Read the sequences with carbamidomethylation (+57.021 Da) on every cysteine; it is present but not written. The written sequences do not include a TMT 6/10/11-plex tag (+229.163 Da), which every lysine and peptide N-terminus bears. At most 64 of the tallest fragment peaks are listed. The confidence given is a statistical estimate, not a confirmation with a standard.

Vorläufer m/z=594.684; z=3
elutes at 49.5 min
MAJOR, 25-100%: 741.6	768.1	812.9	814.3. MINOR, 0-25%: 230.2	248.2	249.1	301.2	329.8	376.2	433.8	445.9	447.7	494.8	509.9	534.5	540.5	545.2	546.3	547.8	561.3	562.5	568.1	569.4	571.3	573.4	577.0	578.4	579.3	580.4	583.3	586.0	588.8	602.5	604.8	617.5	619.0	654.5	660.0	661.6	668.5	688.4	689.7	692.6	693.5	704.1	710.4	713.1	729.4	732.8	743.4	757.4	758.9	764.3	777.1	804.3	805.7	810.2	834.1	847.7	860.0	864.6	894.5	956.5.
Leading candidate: RCFTIESLVAK 60%; or something unlisted 40%
Neutral mass: 1781.030 Da
Fragment ions: 376.2 -> y1, 494.8 -> y7(2+), 693.5 -> b3, 668.5 -> b9(2+), 704.1 -> b10(2+), 619.0 -> b8(2+) or y9(2+)

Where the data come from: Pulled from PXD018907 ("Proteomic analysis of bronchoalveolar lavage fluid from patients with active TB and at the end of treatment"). In terms of species, the sample is from Homo sapiens. Experimental condition: material: bronchoalveolar lavage fluid supernatant; mixed groups: active TB pretreatment and end of treatment in one TMT set; extract: albumin and IgG depleted, C18 StageTip fractionated peptides; fraction: fraction 8. The proteins had been digested by trypsin. The measurements used Orbitrap Fusion Lumos as the mass spectrometer and CID for fragmentation. Fragment tolerance: 0.5 m/z.